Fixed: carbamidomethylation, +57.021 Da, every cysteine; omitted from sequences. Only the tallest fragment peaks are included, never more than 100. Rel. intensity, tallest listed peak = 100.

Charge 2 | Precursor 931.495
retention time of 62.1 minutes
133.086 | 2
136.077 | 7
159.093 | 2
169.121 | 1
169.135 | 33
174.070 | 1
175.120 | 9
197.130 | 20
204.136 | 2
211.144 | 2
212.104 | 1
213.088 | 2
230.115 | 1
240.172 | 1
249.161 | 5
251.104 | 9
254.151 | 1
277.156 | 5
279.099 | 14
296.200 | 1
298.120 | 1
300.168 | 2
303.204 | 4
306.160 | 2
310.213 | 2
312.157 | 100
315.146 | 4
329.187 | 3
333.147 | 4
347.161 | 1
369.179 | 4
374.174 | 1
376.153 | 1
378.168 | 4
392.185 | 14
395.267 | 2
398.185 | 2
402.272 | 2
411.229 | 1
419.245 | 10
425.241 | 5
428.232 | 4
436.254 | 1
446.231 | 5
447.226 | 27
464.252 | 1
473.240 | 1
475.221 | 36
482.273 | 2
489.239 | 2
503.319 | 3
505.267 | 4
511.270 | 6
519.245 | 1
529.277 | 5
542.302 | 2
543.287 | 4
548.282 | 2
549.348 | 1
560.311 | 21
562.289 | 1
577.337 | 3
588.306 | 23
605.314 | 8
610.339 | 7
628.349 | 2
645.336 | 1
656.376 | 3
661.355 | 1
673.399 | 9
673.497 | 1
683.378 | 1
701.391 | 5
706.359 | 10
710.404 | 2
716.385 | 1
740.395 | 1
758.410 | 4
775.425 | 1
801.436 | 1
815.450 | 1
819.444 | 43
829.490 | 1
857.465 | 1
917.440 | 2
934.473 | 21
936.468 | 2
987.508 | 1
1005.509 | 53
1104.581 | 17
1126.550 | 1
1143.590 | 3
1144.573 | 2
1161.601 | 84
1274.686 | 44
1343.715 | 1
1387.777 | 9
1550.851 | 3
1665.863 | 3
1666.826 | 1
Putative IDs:
1. PVDYLLGVADLTGELMR | 0.99
PTMs: none
Share of listed intensity explained: 83%
Protein's organism: Homo sapiens
Precursor neutral mass: 1860.975 Da
Fragment ions: y1 = 175.120 | y2 = 306.160 | y3 = 419.245 | y5 = 605.314 | y6 = 706.359 | y7 = 819.444 | y8 = 934.473 | y9 = 1005.509 | y10 = 1104.581 | y11 = 1161.601 | y12 = 1274.686 | y13 = 1387.777 | y15 = 1665.863 | b2 = 197.130 | b3 = 312.157 | b4 = 475.221 | b5 = 588.306 | b6 = 701.391 | b7 = 758.410 | y7-H2O = 801.436 | y8-NH3 = 917.440 | y11-H2O = 1143.590 | y11-NH3 = 1144.573 | b6-H2O = 683.378 | a2 = 169.135 | a4 = 447.226 | a5 = 560.311 | a6 = 673.399 | int. YL-CO = 249.161 | int. DY-CO = 251.104 | int. YL = 277.156 | int. DY = 279.099 | int. ELM = 374.174 | int. VDY = 378.168 | int. DYL = 392.185 | int. DYLL = 505.267 | immonium Y = 136.077

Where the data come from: The material is from Homo sapiens. Fragmentation by HCD.